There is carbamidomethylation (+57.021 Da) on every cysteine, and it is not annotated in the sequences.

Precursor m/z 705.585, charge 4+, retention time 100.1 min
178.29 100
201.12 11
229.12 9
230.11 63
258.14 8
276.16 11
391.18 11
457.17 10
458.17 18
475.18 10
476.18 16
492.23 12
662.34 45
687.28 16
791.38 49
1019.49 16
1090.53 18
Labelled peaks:
- y7, 791.38
- y6, 662.34
- y10, 1090.53
- y9, 1019.49
- y4, 492.23
- y2, 276.16
- internal DL-CO, 201.12
- y3, 391.18
- internal DL, 229.12
- y2-H2O, 258.14
What it could be:
1. GVCTLEDLAEQGIDDLADIEGLTDEK 0.90
Modified residues: only the fixed ones; Elemental formula: C117H191N29O49S; Matched intensity: 45%; Source protein: Transcription termination/antitermination protein NusA (nusA, P0AFF8); Location: 452-477; Measured neutral mass: 2818.311 Da

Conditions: The sample was sourced from Escherichia coli. Conditions of this sample: run type: fraction series; strain: K12; material: affinity pull-down eluate from cell lysate; genotype: SPA-tagged nusG; treatment: anti-FLAG pull-down, bait NusG; extract: sulfo-SDA crosslinked tryptic peptides, peptide size exclusion fraction; fraction: SEC fraction 08. Digestion: trypsin. The mass spectrometer used for acquisition was Orbitrap Fusion Lumos.